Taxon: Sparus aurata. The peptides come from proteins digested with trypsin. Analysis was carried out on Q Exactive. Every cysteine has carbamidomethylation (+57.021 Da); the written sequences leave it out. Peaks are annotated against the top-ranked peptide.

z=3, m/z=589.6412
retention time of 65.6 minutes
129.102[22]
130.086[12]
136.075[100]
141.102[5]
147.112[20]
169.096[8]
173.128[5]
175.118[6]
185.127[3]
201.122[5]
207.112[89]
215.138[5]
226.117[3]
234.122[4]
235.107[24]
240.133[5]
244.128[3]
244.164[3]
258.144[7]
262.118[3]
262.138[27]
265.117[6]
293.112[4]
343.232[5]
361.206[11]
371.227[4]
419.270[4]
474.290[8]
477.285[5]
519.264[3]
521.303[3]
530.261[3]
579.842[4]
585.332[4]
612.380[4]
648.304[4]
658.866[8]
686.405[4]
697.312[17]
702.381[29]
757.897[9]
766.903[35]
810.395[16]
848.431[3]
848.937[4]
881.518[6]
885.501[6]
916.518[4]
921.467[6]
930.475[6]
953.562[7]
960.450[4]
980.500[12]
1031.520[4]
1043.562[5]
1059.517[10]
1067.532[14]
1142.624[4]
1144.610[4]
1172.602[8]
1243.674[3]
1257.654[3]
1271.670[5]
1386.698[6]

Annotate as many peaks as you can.
147.112 y1 +K | 262.138 y2 +D | 361.206 y3 +V | 474.290 y4 +L | 885.501 y9 | 521.303 y10++ +R | 585.332 y11++ +Q | 658.866 y12++ +F | 702.381 y13++ +S | 766.903 y14++ +E | 848.431 y15++ +Y | 235.107 b2 +AY | 129.102 y1-H2O | 130.086 y1-NH3 | 244.128 y2-H2O | 757.897 y14-H2O++ | 207.112 a2 | 265.117 internal YE-CO | 293.112 internal YE | 519.264 internal SFQR | 136.075 Imm-Y | 848.937 y15++ iso1

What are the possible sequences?
- AYESFQRPSAGVLVDK	0.99

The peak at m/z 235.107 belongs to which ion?
That peak, m/z 235.107, is b2: the first 2 residues (AY), charge 1+.

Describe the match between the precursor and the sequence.
The deviation from the calculated m/z of 589.6406 is +1.1 ppm.